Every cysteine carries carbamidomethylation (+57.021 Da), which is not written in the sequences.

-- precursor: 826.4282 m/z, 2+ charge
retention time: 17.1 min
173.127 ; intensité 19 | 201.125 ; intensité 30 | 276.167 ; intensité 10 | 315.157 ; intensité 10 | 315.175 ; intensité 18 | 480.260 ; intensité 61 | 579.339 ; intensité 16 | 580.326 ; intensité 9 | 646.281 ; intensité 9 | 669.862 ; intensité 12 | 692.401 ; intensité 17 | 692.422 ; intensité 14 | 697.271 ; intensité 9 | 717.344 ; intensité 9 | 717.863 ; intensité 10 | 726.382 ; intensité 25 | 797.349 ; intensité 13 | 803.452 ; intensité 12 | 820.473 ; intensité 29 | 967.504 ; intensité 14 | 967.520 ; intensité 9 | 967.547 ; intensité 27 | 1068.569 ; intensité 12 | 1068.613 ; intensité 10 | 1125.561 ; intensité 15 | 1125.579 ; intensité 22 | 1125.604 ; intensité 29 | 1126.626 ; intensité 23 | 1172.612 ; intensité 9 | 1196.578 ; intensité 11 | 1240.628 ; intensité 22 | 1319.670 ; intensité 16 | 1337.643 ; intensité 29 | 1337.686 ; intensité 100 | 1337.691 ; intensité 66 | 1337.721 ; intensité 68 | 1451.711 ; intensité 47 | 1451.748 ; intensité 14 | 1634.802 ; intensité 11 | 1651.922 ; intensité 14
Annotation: 276.17 = y2, 480.26 = y4, 692.40 = y6, 820.47 = y7, 967.55 = y8, 1068.57 = y9, 1125.60 = y10, 1240.63 = y11, 1337.69 = y12, 1451.71 = y13, 201.13 = b2, 1172.61 = b11, 803.45 = y7-NH3, 1319.67 = y12-H2O, 717.86 = y13-NH3²⁺, 173.13 = a2, 646.28 = int(PDGTFQ)
Plausible peptides:
1. SINPDGTFQLVGFTR (prob. 99%)
Mods: none
Explained intensity: 51%
Bond coverage: 10 of 14
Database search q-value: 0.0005
Precursor neutral mass: 1650.842 Da
Order not shown by the fragments: S1-I2, L10-V11, G12-F13, T14-R15

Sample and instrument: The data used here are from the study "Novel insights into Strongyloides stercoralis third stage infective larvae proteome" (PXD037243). Organism of origin: Strongyloides stercoralis. The study characterises the proteome of Strongyloides stercoralis infective third-stage larvae (iL3) cultured from the stool of an infected person. Identified proteins were annotated by GO and InterPro terms and screened for low homology and predicted B-cell epitopes to propose serodiagnostic candidates. There is no comparison between conditions. Sample details: material: infective third-stage larvae (iL3); time: 3 days agar plate culture; extract: RapiGest SF in TEAB lysate, tryptic digest. The enzyme used for digestion was trypsin. What were the spectra measured on? TripleTOF 5600.